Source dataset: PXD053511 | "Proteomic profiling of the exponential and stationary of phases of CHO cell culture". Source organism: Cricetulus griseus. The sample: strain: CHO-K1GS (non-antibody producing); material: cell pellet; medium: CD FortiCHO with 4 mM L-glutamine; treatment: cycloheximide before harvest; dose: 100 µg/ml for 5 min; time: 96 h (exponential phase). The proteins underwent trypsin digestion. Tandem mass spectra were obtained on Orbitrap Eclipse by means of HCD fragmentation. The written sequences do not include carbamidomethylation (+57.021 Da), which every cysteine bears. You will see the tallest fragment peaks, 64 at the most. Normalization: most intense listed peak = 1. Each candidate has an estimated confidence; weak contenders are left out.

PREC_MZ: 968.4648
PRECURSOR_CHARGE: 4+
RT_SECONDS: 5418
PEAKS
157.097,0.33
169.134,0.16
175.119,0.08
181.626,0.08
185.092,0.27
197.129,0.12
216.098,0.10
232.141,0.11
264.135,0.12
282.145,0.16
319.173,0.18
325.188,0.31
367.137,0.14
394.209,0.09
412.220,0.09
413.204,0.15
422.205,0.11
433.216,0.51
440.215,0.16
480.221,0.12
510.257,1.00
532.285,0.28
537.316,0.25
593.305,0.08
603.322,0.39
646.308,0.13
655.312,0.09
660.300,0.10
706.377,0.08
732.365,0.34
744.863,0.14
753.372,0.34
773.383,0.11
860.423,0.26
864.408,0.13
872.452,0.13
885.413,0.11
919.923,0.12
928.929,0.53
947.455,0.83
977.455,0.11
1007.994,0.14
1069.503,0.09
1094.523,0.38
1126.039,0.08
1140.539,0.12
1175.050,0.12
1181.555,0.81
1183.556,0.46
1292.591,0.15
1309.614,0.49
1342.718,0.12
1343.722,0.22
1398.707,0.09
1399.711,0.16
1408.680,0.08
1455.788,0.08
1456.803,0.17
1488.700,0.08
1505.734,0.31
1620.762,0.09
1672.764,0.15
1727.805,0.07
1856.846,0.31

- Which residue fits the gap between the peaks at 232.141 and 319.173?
  Gap 87.032: serine (S), residue mass 87.032.

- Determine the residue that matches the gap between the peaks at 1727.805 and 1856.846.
  The gap equals 129.041 and corresponds to glutamate (E), which has a residue mass of 129.043.

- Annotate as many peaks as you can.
  y1 +R at 175.119, y2 +G at 232.141, y3 +S at 319.173, y4 +N at 433.216, y5 +V at 532.285, y6 +A at 603.322, y7 +E at 732.365, y8 +Q at 860.423, y9 +S at 947.455, y10 +F at 1094.523, y11 +S at 1181.555, y12 +Q at 1309.614, y12²⁺ at 655.312, y13 +V at 1408.680, y14 +P at 1505.734, y14²⁺ at 753.372, y15 +D at 1620.762, y19²⁺ at 1007.994, b2 +SP at 185.092, b3 +P at 282.145, b5 +SA at 440.215, b7 +GY at 660.300, b8 +L at 773.383, b9 +V at 872.452, b18 at 1727.805, b18²⁺ at 864.408, b19 +E at 1856.846, b19²⁺ at 928.929, b20²⁺ +P at 977.455, b22²⁺ +PS at 1069.503, b23²⁺ +L at 1126.039, b24²⁺ +D at 1183.556, y12-NH3 at 1292.591, y12-H2O²⁺ at 646.308, y14-NH3 at 1488.700, y14-NH3²⁺ at 744.863, b3-H2O at 264.135, b5-H2O at 422.205, b19-H2O²⁺ at 919.923, a2 at 157.097, a5 at 412.220, internal PV-CO at 169.134, internal PV at 197.129, internal QS at 216.098, internal PVQ at 325.188, internal PSLD at 413.204, internal PPSLD at 510.257

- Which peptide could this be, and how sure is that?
  1. SPPSAGYLVMVSHGASADEPPSLDPVQSFSQEAVNSGR, very high
Probable co-eluting peptide: DNHLLGTFDLTGIPPAPR, charge 2, m/z 967.51; its peaks: b3 at 367.137, b4 at 480.221, y5 at 537.316, b5 at 593.305